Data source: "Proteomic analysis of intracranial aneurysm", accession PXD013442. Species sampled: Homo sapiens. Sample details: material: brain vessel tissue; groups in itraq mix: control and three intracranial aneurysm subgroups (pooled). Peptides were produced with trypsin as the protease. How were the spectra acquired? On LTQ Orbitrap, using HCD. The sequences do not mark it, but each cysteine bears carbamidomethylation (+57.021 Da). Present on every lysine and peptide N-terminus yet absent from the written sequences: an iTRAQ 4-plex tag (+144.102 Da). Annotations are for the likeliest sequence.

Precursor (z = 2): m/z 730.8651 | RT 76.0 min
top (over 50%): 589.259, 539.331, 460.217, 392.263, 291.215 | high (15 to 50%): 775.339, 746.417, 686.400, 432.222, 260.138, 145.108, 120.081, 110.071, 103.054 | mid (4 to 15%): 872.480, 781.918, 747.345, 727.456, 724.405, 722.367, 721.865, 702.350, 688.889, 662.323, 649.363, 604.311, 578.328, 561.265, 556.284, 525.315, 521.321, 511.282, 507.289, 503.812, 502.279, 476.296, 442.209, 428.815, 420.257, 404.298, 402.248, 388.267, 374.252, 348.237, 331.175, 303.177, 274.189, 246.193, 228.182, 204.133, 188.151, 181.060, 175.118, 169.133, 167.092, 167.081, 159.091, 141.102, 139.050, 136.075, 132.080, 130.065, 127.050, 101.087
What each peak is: {"291.215": "y(1)", "392.263": "y(2)", "539.331": "y(3)", "686.400": "y(4)", "872.480": "y(5)", "260.138": "b(1)", "331.175": "b(2)", "460.217": "b(3)", "589.259": "b(4)", "775.339": "b(5)", "274.189": "y(1)-NH3", "374.252": "y(2)-H2O", "521.321": "y(3)-H2O", "442.209": "b(3)-H2O", "303.177": "a(2)", "432.222": "a(3)", "561.265": "a(4)", "747.345": "a(5)", "721.865": "p-H2O++", "120.081": "imm F", "159.091": "imm W", "145.108": "whole tag", "722.367": "p-H2O++ isotope"}
Call: DAEEWFFTK, probability 99%
Chemical formula: C64[13C]6H97N13[15N]2O19
Monoisotopic mass: 1459.7227 Da
Error: -4.8 ppm
Intensity explained: 63%
Backbone bonds with an ion: 8 of 8
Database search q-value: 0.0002
Protein match: Keratin, type I cytoskeletal 14 (KRT14, P02533)
Location: 301-309
Protein's organism: Homo sapiens
Measured neutral mass: 1459.716 Da
Order taken from the database: none